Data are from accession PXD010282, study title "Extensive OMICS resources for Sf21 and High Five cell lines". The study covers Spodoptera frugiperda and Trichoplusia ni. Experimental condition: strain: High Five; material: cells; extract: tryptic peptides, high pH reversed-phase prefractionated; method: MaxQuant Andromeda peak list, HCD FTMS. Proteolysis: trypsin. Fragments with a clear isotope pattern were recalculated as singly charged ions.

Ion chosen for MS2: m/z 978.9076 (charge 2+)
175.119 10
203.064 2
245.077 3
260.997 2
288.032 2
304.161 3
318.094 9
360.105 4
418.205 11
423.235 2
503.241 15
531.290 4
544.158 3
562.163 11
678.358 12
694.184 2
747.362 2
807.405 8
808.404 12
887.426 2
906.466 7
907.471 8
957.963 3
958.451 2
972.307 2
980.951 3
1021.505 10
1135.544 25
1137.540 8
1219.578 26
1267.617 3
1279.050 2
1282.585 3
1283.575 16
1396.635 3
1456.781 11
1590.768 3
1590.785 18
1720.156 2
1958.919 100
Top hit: SDDEDIM[Oxidation]NDVEFLNER
Probability: 0.99
Modifications: oxidation on M7
Elemental formula: C79H121N21O35S
Cleavages seen: 13 of 15
From protein: V-type proton ATPase subunit H isoform X1 (LOC113492751, A0A7E5VD25)
Location: 381-396
Organism: Trichoplusia ni
Peaks accounted for:
* 1135.544 = y9
* 678.358 = y5
* 562.163 = b5
* 418.205 = y3
* 1021.505 = y8
* 175.119 = y1
* 318.094 = b3
* 907.471 = y7 iso1
* 807.405 = y6
* 906.466 = y7
* 360.105 = DDE internal
* 531.290 = y4
* 1282.585 = y10
* 304.161 = y2
* 544.158 = b5-H2O
* 203.064 = b2